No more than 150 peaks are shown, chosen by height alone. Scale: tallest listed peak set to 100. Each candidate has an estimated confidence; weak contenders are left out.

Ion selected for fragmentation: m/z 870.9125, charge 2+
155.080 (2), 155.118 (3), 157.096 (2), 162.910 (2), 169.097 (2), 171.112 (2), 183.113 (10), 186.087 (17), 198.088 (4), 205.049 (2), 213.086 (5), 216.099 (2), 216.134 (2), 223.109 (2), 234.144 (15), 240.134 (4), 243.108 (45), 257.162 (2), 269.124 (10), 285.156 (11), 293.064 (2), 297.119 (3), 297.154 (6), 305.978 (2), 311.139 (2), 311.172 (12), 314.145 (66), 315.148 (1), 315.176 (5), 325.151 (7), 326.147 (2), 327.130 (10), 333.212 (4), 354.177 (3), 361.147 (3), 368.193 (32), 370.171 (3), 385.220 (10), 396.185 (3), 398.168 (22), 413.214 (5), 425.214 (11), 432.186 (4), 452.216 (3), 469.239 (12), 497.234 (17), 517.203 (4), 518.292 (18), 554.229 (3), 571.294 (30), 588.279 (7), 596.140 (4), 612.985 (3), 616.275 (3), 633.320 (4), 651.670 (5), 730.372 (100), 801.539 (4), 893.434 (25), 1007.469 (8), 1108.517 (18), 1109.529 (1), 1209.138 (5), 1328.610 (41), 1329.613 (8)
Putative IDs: {"GANAVGYTNYPDNAVSK": "99%"}
PTMs: none
Formula: C75H113N21O27
Calculated monoisotopic mass: 1739.8115 Da
Precursor error: -0.6 ppm
Bond coverage: 10 of 16
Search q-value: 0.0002
Ion assignments: 157.096 -> int(VG) | 171.112 -> int(AV) | 186.087 -> int(AN) | 198.088 -> int(TN-H2O) | 213.086 -> int(PD) | 216.099 -> int(TN) | 216.134 -> y2-H2O | 234.144 -> y2 | 243.108 -> b3 | 285.156 -> int(NAV) | 297.119 -> b4-NH3 | 314.145 -> b4 | 315.148 -> b4 isotope | 327.130 -> int(PDN) | 333.212 -> y3 | 385.220 -> a5 | 396.185 -> b5-NH3 | 398.168 -> int(PDNA) | 413.214 -> b5 | 497.234 -> int(PDNAV) | 518.292 -> y5 | 616.275 -> b7-NH3 | 633.320 -> y6 | 730.372 -> y7 | 893.434 -> y8 | 1007.469 -> y9 | 1328.610 -> y12 | 1329.613 -> y12 isotope

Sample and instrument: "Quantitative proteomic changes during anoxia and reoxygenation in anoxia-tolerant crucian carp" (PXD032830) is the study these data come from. The sample: organism: Carassius carassius. Protease for the digest: trypsin. Data were collected on Q Exactive.